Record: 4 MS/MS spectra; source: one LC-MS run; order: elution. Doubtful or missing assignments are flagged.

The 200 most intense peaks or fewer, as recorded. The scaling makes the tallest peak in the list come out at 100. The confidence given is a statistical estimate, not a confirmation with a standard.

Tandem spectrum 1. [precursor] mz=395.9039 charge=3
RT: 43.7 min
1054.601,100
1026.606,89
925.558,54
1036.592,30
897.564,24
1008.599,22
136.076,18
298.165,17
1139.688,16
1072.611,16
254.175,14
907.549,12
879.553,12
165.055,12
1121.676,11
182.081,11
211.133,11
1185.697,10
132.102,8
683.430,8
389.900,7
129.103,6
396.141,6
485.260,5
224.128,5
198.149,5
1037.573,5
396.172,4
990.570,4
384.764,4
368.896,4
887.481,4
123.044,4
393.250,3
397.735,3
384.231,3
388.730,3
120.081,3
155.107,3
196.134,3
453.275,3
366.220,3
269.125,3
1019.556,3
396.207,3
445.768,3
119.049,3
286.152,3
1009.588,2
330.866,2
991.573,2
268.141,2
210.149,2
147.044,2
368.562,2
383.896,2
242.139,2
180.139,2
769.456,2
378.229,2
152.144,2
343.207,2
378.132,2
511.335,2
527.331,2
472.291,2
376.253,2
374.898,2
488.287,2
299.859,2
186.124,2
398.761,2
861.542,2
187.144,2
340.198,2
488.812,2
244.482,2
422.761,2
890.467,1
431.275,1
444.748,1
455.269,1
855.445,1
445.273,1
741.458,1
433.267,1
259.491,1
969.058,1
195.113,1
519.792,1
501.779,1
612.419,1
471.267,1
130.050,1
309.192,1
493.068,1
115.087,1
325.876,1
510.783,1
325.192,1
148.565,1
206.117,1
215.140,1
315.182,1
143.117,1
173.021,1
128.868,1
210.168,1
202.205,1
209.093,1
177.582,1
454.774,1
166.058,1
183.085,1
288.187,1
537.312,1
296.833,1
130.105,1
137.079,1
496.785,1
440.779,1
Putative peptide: ERIKRLEEL
Match probability: 95%
Modifications: none
Error: +1.8 ppm
Matched intensity: 52%
Cleavages seen: 6 of 8
Interpreted peaks: 1054.601 -> b8 | 1026.606 -> a8 | 925.558 -> b7 | 1036.592 -> b8-H2O | 897.564 -> a7 | 907.549 -> b7-H2O | 1185.697 -> prec | 132.102 -> y1 | 683.430 -> b5 | 389.900 -> prec-H2O+++ | 485.260 -> y4-H2O | 1037.573 -> b8-NH3 | 269.125 -> b2-NH3 | 286.152 -> b2 | 268.141 -> b2-H2O | 769.456 -> y6-H2O | 527.331 -> b4 | 398.761 -> b6++ | 454.774 -> b7-NH3++

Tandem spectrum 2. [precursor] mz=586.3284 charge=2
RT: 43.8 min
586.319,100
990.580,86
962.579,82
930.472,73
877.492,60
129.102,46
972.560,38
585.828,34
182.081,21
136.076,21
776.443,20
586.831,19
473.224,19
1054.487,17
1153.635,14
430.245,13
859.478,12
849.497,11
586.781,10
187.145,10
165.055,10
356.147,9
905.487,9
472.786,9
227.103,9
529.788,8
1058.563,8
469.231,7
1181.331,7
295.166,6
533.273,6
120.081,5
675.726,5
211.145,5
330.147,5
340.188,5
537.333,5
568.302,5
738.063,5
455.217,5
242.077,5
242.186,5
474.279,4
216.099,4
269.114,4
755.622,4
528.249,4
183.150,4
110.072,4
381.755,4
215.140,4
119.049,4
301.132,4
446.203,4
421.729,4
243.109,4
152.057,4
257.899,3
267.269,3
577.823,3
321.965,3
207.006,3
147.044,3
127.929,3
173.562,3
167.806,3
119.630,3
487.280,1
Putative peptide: IKSRYQTLY
Match probability: 90%
Modifications: none
Error: +2.2 ppm
Matched intensity: 51%
Cleavages seen: 5 of 8
Interpreted peaks: 990.580 -> b8 | 962.579 -> a8 | 930.472 -> y7 | 877.492 -> b7 | 972.560 -> b8-H2O | 182.081 -> y1 | 136.076 -> imm(Y) | 776.443 -> b6 | 430.245 -> b7-H2O++ | 859.478 -> b7-H2O | 849.497 -> a7 | 187.145 -> int(TL-CO) | 529.788 -> y8++ | 1058.563 -> y8 | 295.166 -> y2 | 242.186 -> b2 | 215.140 -> int(TL) | 487.280 -> b8-NH3++

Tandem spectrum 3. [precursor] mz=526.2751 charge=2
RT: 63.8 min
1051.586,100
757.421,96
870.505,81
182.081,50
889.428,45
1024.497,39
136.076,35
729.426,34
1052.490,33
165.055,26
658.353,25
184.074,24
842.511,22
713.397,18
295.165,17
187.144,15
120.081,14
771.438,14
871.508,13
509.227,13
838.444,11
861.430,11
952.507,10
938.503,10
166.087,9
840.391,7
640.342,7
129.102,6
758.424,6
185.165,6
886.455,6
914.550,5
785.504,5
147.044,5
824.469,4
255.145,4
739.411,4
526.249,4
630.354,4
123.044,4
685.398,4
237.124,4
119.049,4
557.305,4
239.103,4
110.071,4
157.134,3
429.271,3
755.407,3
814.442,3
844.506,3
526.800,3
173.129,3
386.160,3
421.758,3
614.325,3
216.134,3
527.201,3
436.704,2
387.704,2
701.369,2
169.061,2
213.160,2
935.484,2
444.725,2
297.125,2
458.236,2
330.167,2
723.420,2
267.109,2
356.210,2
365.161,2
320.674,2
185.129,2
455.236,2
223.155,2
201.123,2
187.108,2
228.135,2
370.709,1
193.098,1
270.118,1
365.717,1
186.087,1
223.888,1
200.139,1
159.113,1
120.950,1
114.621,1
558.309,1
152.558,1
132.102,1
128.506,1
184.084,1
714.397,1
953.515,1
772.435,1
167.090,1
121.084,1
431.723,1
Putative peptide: SLERATLDF
Match probability: 80%
Other contenders: something unlisted (20%)
Interpreted peaks: 658.353 -> b6 | 120.081 -> imm(F) | 771.438 -> b7 | 166.087 -> y1 | 640.342 -> b6-H2O | 630.354 -> a6 | 557.305 -> b5 | 173.129 -> a2 | 330.167 -> b3 | 320.674 -> b6-H2O++ | 201.123 -> b2 | 558.309 -> b5 13C | 772.435 -> b7 13C | 167.090 -> y1 13C | 121.084 -> imm(F) 13C
Likely co-fragmented peptide: VSDRVTVLY, charge 2, m/z 526.29; its peaks: 182.081 -> y1 | 187.108 -> b2 | 295.165 -> y2 | 458.236 -> b4 | 757.421 -> b7 | 870.505 -> b8 | 952.507 -> y8

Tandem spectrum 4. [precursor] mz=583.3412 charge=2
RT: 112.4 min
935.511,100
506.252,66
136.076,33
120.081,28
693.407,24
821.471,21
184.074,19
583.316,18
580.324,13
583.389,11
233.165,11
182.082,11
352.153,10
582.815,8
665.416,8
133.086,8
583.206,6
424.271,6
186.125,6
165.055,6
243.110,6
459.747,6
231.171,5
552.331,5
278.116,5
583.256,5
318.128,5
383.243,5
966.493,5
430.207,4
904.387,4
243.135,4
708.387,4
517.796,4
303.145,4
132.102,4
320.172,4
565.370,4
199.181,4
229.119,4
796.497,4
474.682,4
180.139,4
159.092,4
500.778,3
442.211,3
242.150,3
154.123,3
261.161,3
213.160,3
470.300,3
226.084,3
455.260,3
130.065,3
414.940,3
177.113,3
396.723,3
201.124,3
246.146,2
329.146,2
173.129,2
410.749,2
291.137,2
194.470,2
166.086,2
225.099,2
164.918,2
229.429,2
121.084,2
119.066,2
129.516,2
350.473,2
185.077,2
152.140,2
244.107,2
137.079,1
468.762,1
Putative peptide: YRFLIQNVL
Match probability: 95%
Modifications: none
Error: +2.0 ppm
Matched intensity: 49%
Cleavages seen: 6 of 8
Interpreted peaks: 935.511 -> b7 | 136.076 -> imm(Y) | 120.081 -> imm(F) | 693.407 -> b5 | 821.471 -> b6 | 580.324 -> b4 | 233.165 -> int(FL-CO) | 665.416 -> a5 | 243.110 -> int(QN) | 459.747 -> b7-NH3++ | 231.171 -> y2 | 552.331 -> a4 | 517.796 -> b8++ | 303.145 -> b2-NH3 | 132.102 -> y1 | 320.172 -> b2 | 242.150 -> int(IQ) | 261.161 -> int(FL) | 213.160 -> y2-H2O | 455.260 -> y4-H2O | 121.084 -> imm(F) 13C | 137.079 -> imm(Y) 13C

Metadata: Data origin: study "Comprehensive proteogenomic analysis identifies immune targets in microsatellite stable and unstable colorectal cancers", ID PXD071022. The biological source of the sample is Homo sapiens. No protease was used to prepare these peptides. The instrument was Orbitrap Ascend.